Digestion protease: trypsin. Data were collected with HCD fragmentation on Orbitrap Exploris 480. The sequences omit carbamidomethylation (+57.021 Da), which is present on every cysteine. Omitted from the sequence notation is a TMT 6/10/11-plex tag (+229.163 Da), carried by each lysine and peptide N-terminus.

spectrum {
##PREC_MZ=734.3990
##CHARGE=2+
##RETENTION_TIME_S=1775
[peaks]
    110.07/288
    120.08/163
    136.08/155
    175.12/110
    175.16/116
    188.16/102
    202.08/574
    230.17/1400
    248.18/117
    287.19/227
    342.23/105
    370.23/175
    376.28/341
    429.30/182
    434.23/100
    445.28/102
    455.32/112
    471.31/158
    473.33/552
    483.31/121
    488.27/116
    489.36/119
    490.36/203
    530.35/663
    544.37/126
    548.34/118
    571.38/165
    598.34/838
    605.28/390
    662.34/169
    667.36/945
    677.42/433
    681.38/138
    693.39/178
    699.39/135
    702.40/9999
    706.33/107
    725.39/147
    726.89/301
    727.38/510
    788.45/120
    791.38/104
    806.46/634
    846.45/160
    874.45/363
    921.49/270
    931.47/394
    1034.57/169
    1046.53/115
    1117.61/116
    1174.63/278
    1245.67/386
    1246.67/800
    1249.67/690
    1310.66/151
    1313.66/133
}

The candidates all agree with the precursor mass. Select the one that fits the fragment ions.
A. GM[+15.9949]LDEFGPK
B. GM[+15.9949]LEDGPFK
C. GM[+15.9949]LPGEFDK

A. Counting the matched b and y ions gives 11 for A, 7 for B and 5 for C.

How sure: 0.99
Fragment annotation: {"120.08": "Imm-F", "230.17": "tag ion", "287.19": "b1+", "370.23": "b2-CH4SO+", "376.28": "y1+", "434.23": "b2+", "455.32": "y2-H2O+", "473.33": "y2+", "483.31": "b3-CH4SO+", "530.35": "y3+", "598.34": "b4-CH4SO+", "662.34": "b4+", "677.42": "y4+", "702.40": "precursor-CH4SO++", "725.39": "precursor-H2O++", "727.38": "b5-CH4SO+", "788.45": "y5-H2O+", "791.38": "b5+", "806.46": "y5+", "874.45": "b6-CH4SO+", "921.49": "y6+", "931.47": "b7-CH4SO+", "1034.57": "y7+", "1117.61": "y8-CH4SO+"}